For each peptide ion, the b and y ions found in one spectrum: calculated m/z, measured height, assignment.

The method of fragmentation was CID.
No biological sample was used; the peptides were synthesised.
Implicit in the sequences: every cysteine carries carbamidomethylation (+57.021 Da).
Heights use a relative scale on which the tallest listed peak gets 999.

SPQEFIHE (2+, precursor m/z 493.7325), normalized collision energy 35
148.06	10	y1
185.09	120	b2
273.14	50	y4(2+)
285.12	300	y2
313.15	40	b3
398.20	190	y3
401.69	310	y6(2+)
420.21	460	b7(2+)
442.19	190	b4
450.22	999	y7(2+)
545.27	380	y4
589.26	80	b5
674.31	420	y5
702.35	150	b6
802.37	270	y6
839.40	50	b7

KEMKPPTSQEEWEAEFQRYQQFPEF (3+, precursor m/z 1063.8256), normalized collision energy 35
392.18	307	y3
517.28	38	b4
539.25	154	y4
800.87	77	b13(2+)
836.39	38	b14(2+)
900.91	115	b15(2+)
974.44	115	b16(2+)
1038.47	115	b17(2+)
1114.53	77	y8
1116.52	192	b18(2+)
1198.05	230	b19(2+)
1262.08	461	b20(2+)
1326.11	730	b21(2+)
1337.10	38	y21(2+)
1401.15	999	y22(2+)

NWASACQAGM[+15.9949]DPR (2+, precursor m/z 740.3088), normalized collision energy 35
272.17	689	y2
301.13	280	b2
372.17	250	b3
387.20	110	y3
459.20	60	b4
511.21	20	y9(2+)
530.24	60	b5
534.23	110	y4
554.73	20	y10(2+)
590.25	160	y11(2+)
591.26	599	y5
662.29	370	y6
683.29	160	y12(2+)
690.27	70	b6
790.35	200	y7
818.33	120	b7
889.36	270	b8
946.38	50	b9
950.38	490	y8
1021.42	280	y9
1093.42	240	b10
1108.45	709	y10
1179.49	619	y11
1208.45	999	b11
1305.50	20	b12

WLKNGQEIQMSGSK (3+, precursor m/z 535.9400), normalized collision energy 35
234.14	20	y2
255.12	80	y5(2+)
291.17	50	y3
300.17	120	b2
319.15	40	y6(2+)
364.20	30	b6(2+)
375.69	160	y7(2+)
378.20	130	y4
428.27	230	b3
440.22	30	y8(2+)
485.26	170	b8(2+)
504.24	50	y9(2+)
509.24	380	y5
542.31	30	b4
549.29	90	b9(2+)
589.78	50	y11(2+)
599.33	40	b5
614.81	40	b10(2+)
637.30	749	y6
653.82	999	y12(2+)
658.33	30	b11(2+)
686.84	20	b12(2+)
710.37	450	y13(2+)
727.39	60	b6
730.35	50	b13(2+)
750.38	190	y7
856.43	150	b7
879.42	100	y8
969.52	30	b8

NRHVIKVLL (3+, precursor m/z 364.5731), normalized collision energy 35
132.10	270	y1
204.61	125	b3(2+)
245.19	146	y2
254.14	187	b4(2+)
271.15	437	b2
310.68	83	b5(2+)
342.75	291	y6(2+)
344.25	42	y3
374.73	83	b6(2+)
408.21	666	b3
411.28	42	y7(2+)
424.27	437	b7(2+)
472.35	354	y4
480.81	999	b8(2+)
489.33	62	y8(2+)
507.28	166	b4
585.43	354	y5
620.36	146	b5
684.50	42	y6

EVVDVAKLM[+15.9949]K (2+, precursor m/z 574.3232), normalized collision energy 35
229.12	120	b2
294.15	40	y2
328.19	40	b3
353.22	60	y6(2+)
407.23	120	y3
410.73	100	y7(2+)
443.21	130	b4
460.27	619	y8(2+)
501.27	10	b9(2+)
509.80	130	y9(2+)
535.33	140	y4
542.28	999	b5

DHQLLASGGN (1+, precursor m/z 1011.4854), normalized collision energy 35
334.14	20	y4
381.15	170	b3
405.17	20	y5
494.24	350	b4
518.26	50	y6
607.32	669	b5
631.34	110	y7
678.36	999	b6
759.40	140	y8
765.39	539	b7
822.41	230	b8
879.43	709	b9
896.46	230	y9

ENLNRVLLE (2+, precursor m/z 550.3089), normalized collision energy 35
244.09	40	b2
261.14	669	y2
357.18	30	b3
363.70	20	b6(2+)
374.23	130	y3
420.24	140	b7(2+)
428.77	40	y7(2+)
471.22	20	b4
473.30	80	y4
476.78	999	b8(2+)
485.79	50	y8(2+)
627.32	70	b5
629.40	50	y5
726.39	150	b6
743.44	110	y6
839.47	689	b7
856.53	70	y7
952.56	370	b8

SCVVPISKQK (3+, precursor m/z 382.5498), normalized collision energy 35
248.07	220	b2
347.14	40	b3
350.72	559	y6(2+)
400.26	160	y7(2+)
436.24	10	b8(2+)
446.21	40	b4
449.79	999	y8(2+)
490.30	70	y4
500.27	40	b9(2+)
529.80	60	y9(2+)
543.26	30	b5
603.38	10	y5
700.44	140	y6

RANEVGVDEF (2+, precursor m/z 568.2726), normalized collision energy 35
166.09	60	y1
295.13	40	y2
342.19	30	b3
363.70	60	b7(2+)
410.16	340	y3
421.21	60	b8(2+)
471.23	440	b4
485.73	779	b9(2+)
509.22	40	y4
627.32	80	b6
665.31	150	y6
726.39	999	b7
794.36	20	y7
841.42	220	b8
970.46	460	b9

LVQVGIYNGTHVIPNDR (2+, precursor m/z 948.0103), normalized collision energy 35
341.22	40	b3
440.29	10	b4
497.31	20	b5
501.24	929	y4
610.39	40	b6
614.33	390	y5
643.32	20	y11(2+)
699.86	20	y12(2+)
713.39	120	y6
728.37	90	y13(2+)
773.46	30	b7
777.90	150	y14(2+)
841.93	160	y15(2+)
850.45	150	y7
887.50	20	b8
891.47	30	y16(2+)
1008.52	140	y9
1045.57	20	b10
1122.57	180	y10
1182.63	120	b11
1281.69	390	b12
1285.63	320	y11
1394.78	999	b13
1398.71	50	y12
1455.73	190	y13
1554.80	60	y14
1720.90	80	b16

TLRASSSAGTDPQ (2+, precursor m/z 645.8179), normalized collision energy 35
244.13	430	y2
359.16	110	y3
371.24	50	b3
442.28	20	b4
460.20	20	y4
517.23	100	y5
524.26	20	b11(2+)
529.31	50	b5
538.75	40	y11(2+)
572.78	40	b12(2+)
588.26	60	y6
595.29	30	y12(2+)
616.34	40	b6
675.29	30	y7
703.37	80	b7
762.33	30	y8
774.41	170	b8
831.43	40	b9
849.36	10	y9
920.40	60	y10
932.48	240	b10
1047.51	999	b11
1076.50	30	y11
1144.56	20	b12

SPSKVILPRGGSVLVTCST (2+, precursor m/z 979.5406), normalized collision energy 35
367.13	30	y3
400.22	50	b4
468.18	70	y4
489.81	20	b9(2+)
499.29	100	b5
546.83	30	b11(2+)
567.24	60	y5
568.79	30	y11(2+)
590.35	10	b12(2+)
612.37	150	b6
639.88	30	b13(2+)
673.86	30	y13(2+)
680.33	60	y6
696.42	80	b14(2+)
725.46	470	b7
730.40	30	y14(2+)
745.96	260	b15(2+)
779.40	40	y7
796.48	130	b16(2+)
822.51	70	b8
843.98	120	y16(2+)
866.43	130	y8
876.50	230	b17(2+)
887.50	240	y17(2+)
920.01	809	b18(2+)
923.45	50	y9
936.02	90	y18(2+)
1035.63	40	b10
1092.65	30	b11
1136.57	60	y11
1179.68	30	b12
1233.63	999	y12
1278.75	150	b13
1346.71	400	y13
1391.84	130	b14
1459.79	290	y14
1490.91	310	b15
1558.86	130	y15
1591.95	30	b16
1686.96	10	y16
1773.99	10	y17

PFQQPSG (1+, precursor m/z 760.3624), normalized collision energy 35
245.13	40	b2
260.12	40	y3
373.19	240	b3
388.18	50	y4
501.25	999	b4
516.24	50	y5
598.30	70	b5
663.31	20	y6
685.33	60	b6